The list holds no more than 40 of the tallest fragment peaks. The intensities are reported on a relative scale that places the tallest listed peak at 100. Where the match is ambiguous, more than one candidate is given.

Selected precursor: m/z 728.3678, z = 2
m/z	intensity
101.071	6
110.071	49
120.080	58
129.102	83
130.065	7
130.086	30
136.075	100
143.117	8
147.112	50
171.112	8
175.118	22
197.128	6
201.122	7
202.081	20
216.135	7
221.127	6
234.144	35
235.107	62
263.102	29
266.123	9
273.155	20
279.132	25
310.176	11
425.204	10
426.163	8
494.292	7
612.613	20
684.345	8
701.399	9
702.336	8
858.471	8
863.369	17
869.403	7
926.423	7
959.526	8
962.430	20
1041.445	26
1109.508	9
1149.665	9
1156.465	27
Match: DFYATHQVFLSK (99%)
PTMs: none
Theoretical neutral mass: 1454.7194 Da
Precursor error: +1.1 ppm
Bonds covered: 9 of 11
Neutral mass: 1454.721 Da
Annotation: 101.071 is immonium Q | 110.071 is immonium H | 120.080 is immonium F | 129.102 is y1-H2O | 130.086 is y1-NH3 | 136.075 is immonium Y | 147.112 is y1 | 201.122 is int LS | 216.135 is y2-H2O | 234.144 is y2 | 235.107 is a2 | 263.102 is b2 | 266.123 is int HQ | 426.163 is b3 | 494.292 is y4 | 858.471 is y7 | 863.369 is b7 | 959.526 is y8 | 962.430 is b8 | 1109.508 is b9

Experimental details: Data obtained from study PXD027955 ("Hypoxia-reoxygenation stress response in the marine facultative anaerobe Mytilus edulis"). The sample material stems from Mytilus edulis. Sample details: material: digestive gland mitochondria; extract: phosphoprotein enrichment; treatment: normoxic control. Cleavage enzyme: trypsin. Instrument = Q Exactive.